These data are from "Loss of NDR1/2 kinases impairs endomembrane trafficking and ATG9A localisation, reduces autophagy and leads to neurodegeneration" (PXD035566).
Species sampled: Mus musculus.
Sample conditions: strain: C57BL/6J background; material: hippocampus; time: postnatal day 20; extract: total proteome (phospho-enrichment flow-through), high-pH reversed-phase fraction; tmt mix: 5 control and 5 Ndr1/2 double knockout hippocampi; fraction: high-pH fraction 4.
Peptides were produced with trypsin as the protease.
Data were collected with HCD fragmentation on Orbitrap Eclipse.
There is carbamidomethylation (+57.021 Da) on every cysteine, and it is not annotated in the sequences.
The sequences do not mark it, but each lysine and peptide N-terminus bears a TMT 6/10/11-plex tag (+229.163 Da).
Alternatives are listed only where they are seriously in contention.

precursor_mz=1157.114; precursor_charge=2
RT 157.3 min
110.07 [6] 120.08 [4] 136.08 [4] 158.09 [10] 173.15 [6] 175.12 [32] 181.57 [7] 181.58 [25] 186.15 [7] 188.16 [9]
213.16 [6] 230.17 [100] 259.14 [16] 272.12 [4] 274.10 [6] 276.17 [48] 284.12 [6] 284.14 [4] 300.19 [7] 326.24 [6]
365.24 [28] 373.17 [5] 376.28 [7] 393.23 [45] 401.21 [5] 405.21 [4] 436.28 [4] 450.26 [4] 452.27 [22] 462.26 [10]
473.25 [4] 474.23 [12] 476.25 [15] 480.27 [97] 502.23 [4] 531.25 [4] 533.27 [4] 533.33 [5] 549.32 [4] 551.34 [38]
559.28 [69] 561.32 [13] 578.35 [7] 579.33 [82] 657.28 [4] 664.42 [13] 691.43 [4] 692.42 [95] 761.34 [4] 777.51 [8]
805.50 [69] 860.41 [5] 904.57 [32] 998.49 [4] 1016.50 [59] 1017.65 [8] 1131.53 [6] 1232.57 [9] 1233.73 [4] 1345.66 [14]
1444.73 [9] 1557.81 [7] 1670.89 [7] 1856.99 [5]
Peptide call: YSVLLVLTDGVVSDM[Oxidation]AETR
Match confidence: very strong, 99%
Next best: nothing close
Theoretical neutral mass: 2312.2137 Da | Order not fixed by the main ion series: T8-D9, G10-M15
Fragment assignments: 230.17 = cleaved tag | 480.27 = b2 | 692.42 = b4 | 579.33 = b3 | 805.50 = b5 | 559.28 = y5-CH4SO | 1016.50 = y10-CH4SO | 276.17 = y2 | 393.23 = b1 | 551.34 = a3 | 175.12 = y1 | 904.57 = b6 | 365.24 = a1 | 452.27 = a2 | 259.14 = y2-NH3 | 476.25 = y4 | 1345.66 = y13-CH4SO | 664.42 = a4 | 561.32 = b3-H2O | 462.26 = b2-H2O | 158.09 = y1-NH3 | 1232.57 = y12-CH4SO | 1444.73 = y14-CH4SO | 777.51 = a5 | 1017.65 = b7 | 1557.81 = y15-CH4SO | 1670.89 = y16-CH4SO | 300.19 = internal SVL | 326.24 = internal VLL | 1131.53 = y11-CH4SO | 213.16 = internal VL | 274.10 = internal TDG | 860.41 = y8-CH4SO | 373.17 = internal TDGV | 1856.99 = y18-CH4SO | 405.21 = y3 | 136.08 = Imm-Y | 272.12 = internal DGV | 761.34 = y7-CH4SO | 1233.73 = b9